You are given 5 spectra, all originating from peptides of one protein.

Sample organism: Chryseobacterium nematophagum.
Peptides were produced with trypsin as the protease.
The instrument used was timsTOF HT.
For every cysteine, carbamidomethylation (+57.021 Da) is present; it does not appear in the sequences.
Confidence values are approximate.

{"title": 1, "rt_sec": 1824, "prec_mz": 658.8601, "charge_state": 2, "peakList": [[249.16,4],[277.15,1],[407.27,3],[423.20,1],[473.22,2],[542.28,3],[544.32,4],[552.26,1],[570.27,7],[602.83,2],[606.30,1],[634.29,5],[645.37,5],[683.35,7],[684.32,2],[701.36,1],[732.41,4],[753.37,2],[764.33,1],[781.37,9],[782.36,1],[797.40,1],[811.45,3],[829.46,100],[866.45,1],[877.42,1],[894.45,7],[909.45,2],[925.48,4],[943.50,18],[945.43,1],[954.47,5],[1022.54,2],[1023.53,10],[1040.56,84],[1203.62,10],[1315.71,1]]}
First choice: LYPNPSTHFIK - 0.99
Fragment ions: 249.16 is a2; 277.15 is b2; 407.27 is y3; 423.20 is internal-PSTH; 473.22 is internal-STHF; 544.32 is y4; 570.27 is internal-PSTHF; 634.29 is internal-PNPSTH; 645.37 is y5; 683.35 is internal-PSTHFI; 732.41 is y6; 811.45 is y7-H2O; 829.46 is y7; 943.50 is y8; 1023.53 is y9-NH3; 1040.56 is y9; 1203.62 is y10

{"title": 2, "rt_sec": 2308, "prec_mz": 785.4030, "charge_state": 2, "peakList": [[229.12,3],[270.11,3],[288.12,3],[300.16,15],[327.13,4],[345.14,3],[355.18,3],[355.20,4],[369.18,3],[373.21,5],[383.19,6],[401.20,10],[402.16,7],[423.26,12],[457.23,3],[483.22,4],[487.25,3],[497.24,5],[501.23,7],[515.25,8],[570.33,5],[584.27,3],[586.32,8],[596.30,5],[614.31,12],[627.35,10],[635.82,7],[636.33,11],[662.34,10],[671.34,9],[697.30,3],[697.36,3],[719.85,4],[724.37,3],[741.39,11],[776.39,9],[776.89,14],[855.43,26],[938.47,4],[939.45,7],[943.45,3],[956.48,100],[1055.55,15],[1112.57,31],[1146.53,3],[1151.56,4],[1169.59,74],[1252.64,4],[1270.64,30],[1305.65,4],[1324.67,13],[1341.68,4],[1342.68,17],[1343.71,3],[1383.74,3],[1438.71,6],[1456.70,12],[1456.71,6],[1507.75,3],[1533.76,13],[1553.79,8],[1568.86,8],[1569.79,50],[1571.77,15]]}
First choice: IDATGGVTNNGFYLK - 0.99
Fragment ions: 229.12 is b2; 270.11 is internal-DAT-H2O; 288.12 is internal-DAT; 300.16 is b3; 373.21 is a4; 383.19 is b4-H2O; 401.20 is b4; 423.26 is y3; 487.25 is a6; 497.24 is b6-H2O; 515.25 is b6; 570.33 is y4; 586.32 is a7; 596.30 is b7-H2O; 614.31 is b7; 627.35 is y5; 635.82 is y12++; 636.33 is y12++ M+1; 662.34 is y13-H2O++; 671.34 is y13++; 697.36 is b8-H2O; 719.85 is y14-H2O++; 724.37 is y6-NH3; 741.39 is y6; 776.39 is p-H2O++; 776.89 is p-H2O++ M+1; 855.43 is y7; 938.47 is y8-H2O; 939.45 is y8-NH3; 943.45 is b10; 956.48 is y8; 1055.55 is y9; 1112.57 is y10; 1169.59 is y11; 1252.64 is y12-H2O; 1270.64 is y12; 1341.68 is y13; 1456.71 is y14; 1569.79 is p

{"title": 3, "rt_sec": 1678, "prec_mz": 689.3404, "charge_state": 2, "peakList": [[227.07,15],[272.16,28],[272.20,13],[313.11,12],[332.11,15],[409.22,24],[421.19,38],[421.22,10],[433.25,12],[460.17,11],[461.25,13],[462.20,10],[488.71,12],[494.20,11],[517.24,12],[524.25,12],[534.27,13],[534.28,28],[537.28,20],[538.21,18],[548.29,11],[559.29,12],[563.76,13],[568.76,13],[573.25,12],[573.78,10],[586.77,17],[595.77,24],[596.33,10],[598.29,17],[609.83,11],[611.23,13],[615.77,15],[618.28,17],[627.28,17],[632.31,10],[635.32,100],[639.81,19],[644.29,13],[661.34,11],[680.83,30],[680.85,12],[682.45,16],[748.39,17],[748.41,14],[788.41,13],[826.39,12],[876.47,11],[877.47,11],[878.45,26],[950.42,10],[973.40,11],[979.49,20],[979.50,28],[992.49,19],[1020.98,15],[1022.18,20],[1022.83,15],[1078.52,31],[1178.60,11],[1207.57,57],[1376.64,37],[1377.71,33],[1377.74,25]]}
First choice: VAESDQLTLNCK - 0.99
Fragment ions: 272.16 is a3; 332.11 is internal-ESD; 421.19 is y3; 460.17 is internal-ESDQ; 517.24 is y4-NH3; 534.27 is y4; 595.77 is y10-NH3++; 618.28 is y5-NH3; 635.32 is y5; 639.81 is y11++; 680.83 is p-NH3++; 748.41 is y6; 826.39 is b8-H2O; 876.47 is y7; 877.47 is y7 M+1; 1078.52 is y9; 1207.57 is y10
Probable co-eluting peptide: SLAQTNNIQAYR (2+), giving 409.22 is y3; 537.28 is y4; 878.45 is y7; 979.50 is y8; 1178.60 is y10

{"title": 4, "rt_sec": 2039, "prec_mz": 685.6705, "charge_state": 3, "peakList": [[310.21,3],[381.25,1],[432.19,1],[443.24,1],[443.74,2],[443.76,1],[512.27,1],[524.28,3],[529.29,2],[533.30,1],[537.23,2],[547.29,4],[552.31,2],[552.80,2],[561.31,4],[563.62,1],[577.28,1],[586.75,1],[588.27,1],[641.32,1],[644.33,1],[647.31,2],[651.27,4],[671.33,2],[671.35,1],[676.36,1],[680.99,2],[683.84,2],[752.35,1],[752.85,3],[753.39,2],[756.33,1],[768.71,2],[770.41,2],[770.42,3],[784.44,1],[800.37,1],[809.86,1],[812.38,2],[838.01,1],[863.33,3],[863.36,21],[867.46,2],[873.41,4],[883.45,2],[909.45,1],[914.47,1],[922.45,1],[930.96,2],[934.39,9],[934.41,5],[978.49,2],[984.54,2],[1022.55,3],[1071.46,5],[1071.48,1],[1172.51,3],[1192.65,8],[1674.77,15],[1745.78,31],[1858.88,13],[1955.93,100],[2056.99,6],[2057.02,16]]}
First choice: VPLAGNAFITHAPDNCTEK - 0.99
Fragment ions: 310.21 is b3; 381.25 is b4; 432.19 is y7++; 524.28 is internal-PLAGNA; 537.23 is y4; 552.31 is b6; 552.80 is b11-NH3++; 561.31 is b11++; 586.75 is y10++; 651.27 is y5; 752.35 is y13++; 753.39 is b8-NH3; 770.42 is b8; 800.37 is y14-H2O++; 863.36 is y7; 873.41 is y16++; 934.39 is y8; 984.54 is b10; 1071.46 is y9; 1172.51 is y10; 1192.65 is b12; 1674.77 is y15; 1745.78 is y16; 1858.88 is y17; 1955.93 is y18

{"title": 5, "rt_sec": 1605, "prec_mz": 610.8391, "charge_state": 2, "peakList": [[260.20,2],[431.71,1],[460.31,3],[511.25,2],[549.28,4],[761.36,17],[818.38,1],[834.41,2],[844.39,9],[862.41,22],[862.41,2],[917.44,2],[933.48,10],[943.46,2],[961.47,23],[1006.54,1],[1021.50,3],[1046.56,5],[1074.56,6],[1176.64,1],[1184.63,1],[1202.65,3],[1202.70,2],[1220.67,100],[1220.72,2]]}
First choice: GRFTSPDTVIK - 0.99
Fragment ions: 260.20 is y2; 460.31 is y4; 549.28 is b5; 761.36 is b7; 834.41 is a8; 844.39 is b8-H2O; 862.41 is b8; 933.48 is a9; 943.46 is b9-H2O; 961.47 is b9; 1046.56 is a10; 1074.56 is b10; 1220.67 is p

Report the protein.
DUF3472 domain-containing protein (D1632_14290, A0A3M7LB49).

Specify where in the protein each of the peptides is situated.
VPLAGNAFITHAPDNCTEK (65-83), GRFTSPDTVIK (117-127), VAESDQLTLNCK (279-290), IDATGGVTNNGFYLK (418-432), LYPNPSTHFIK (480-490).

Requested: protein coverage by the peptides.
68 out of 553 residues (12%).